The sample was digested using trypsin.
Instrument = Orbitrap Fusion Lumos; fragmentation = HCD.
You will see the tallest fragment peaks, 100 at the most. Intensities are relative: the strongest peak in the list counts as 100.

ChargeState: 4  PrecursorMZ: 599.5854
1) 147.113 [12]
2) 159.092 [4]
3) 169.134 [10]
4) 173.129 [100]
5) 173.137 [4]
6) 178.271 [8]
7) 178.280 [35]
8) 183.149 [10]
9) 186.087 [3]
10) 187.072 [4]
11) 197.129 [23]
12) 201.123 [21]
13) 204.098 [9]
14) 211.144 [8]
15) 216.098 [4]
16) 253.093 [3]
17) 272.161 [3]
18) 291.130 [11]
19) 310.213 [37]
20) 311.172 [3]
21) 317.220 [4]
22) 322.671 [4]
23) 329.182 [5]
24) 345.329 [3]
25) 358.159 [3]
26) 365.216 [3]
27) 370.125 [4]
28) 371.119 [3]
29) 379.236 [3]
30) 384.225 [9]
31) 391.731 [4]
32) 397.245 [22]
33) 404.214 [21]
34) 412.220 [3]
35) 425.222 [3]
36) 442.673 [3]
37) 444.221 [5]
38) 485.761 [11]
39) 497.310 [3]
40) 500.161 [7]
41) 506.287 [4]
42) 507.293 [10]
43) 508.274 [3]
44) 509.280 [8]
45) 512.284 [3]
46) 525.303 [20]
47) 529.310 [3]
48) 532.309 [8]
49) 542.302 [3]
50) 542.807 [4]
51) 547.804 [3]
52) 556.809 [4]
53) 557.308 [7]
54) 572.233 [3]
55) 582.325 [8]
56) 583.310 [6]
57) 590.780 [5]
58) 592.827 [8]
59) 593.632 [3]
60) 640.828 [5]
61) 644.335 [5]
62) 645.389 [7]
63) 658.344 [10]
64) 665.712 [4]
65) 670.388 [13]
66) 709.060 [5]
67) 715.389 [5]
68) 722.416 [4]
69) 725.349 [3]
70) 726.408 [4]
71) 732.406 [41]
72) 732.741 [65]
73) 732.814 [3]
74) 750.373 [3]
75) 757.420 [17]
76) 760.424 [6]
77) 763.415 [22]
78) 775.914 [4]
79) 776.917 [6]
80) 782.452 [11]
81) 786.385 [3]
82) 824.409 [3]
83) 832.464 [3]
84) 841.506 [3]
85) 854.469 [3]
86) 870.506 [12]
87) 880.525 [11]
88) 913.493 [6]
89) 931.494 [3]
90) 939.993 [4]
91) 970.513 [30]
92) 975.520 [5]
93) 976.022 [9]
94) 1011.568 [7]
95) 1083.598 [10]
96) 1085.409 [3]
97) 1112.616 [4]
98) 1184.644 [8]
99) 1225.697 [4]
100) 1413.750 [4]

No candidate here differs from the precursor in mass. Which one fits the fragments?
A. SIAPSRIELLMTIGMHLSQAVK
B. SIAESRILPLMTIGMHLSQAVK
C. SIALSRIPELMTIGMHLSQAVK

Pick B, SIAESRILPLMTIGMHLSQAVK.

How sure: firm, 99%
Marked peaks: [(147.113, "y1"), (317.220, "y3"), (532.309, "y5"), (645.389, "y6"), (782.452, "y7"), (391.731, "y7^2+"), (913.493, "y8"), (970.513, "y9"), (485.761, "y9^2+"), (1083.598, "y10"), (542.302, "y10^2+"), (1184.644, "y11"), (592.827, "y11^2+"), (658.344, "y12^2+"), (763.415, "y14^2+"), (509.280, "y14^3+"), (665.712, "y18^3+"), (732.406, "y20^3+"), (201.123, "b2"), (272.161, "b3"), (644.335, "b6"), (322.671, "b6^2+"), (757.420, "b7"), (870.506, "b8"), (976.022, "b18^2+"), (173.129, "a2"), (183.149, "int. LP-CO"), (211.144, "int. LP"), (216.098, "int. SQ"), (311.172, "int. LSQ-H2O"), (329.182, "int. LSQ"), (444.221, "int. AESR"), (542.807, "y10^2+ iso1"), (732.741, "y20^3+ iso1")]